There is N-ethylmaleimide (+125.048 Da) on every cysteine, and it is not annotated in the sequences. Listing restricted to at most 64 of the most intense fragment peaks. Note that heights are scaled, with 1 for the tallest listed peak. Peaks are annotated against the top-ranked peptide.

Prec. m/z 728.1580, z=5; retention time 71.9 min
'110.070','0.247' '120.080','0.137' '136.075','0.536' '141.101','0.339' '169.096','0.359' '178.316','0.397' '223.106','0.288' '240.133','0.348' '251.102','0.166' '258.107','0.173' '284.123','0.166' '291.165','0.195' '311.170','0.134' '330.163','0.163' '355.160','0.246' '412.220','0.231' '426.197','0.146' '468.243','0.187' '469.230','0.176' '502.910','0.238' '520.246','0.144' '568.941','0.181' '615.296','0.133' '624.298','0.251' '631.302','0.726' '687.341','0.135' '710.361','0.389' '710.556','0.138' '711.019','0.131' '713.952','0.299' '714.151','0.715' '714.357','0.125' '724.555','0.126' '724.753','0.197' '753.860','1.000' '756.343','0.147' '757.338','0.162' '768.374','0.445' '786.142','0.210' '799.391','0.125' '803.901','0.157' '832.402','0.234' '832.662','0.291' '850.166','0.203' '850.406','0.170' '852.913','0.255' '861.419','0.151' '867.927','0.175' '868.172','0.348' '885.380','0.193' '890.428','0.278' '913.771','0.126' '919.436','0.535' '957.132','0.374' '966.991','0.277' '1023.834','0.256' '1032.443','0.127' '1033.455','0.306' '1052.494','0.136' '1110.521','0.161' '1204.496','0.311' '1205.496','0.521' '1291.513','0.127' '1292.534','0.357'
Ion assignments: 291.165 -> y(3) +GSK | 631.302 -> y(7) | 520.246 -> y(11)^2+ | 1110.521 -> y(12) +A | 753.860 -> y(16)^2+ | 502.910 -> y(16)^3+ | 852.913 -> y(18)^2+ +PT | 568.941 -> y(18)^3+ | 799.391 -> y(24)^3+ | 861.419 -> y(25)^3+ +W | 890.428 -> y(26)^3+ +S | 919.436 -> y(27)^3+ +S | 1023.834 -> y(30)^3+ +SLL | 713.952 -> y(36)^5+ | 169.096 -> b(2) +AP | 240.133 -> b(3) +A | 311.170 -> b(4) +A | 426.197 -> b(5) +D | 768.374 -> b(9) | 966.991 -> b(19)^2+ | 711.019 -> b(21)^3+ +PT | 957.132 -> b(29)^3+ | 141.101 -> a(2) | 724.555 -> precursor-H2O^5+ | 724.753 -> precursor-NH3^5+ | 258.107 -> int(AAD) | 284.123 -> int(PAD) | 355.160 -> int(PAAD) | 468.243 -> int(PADLA) | 110.070 -> immonium H | 714.151 -> y(36)^5+ iso1 | 714.357 -> y(36)^5+ iso2
Peptide call: APAADAASLLSSWTERPAHPTPADLAAAEHPGADGSK
Assignment confidence: probable, 90%
Modifications: none; Calculated monoisotopic mass: 3635.7605 Da; Precursor mass error: -1.9 ppm; Intensity explained: 55%; Cleavages seen: 18 of 36; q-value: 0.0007; Order not shown by the fragments: S8-L9, T14-H19, P20-T21, P22-L25, A27-E29, P31-D34, G35-K37

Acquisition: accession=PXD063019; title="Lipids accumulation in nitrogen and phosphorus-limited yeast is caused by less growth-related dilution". The study's record names Yarrowia lipolytica and Rhodotorula toruloides. Conditions of this sample: strain: IFO0880; material: cells; method: label-free data-dependent acquisition, Orbitrap Fusion Lumos. Enzyme used for proteolysis: trypsin. Peptide fragmentation: HCD.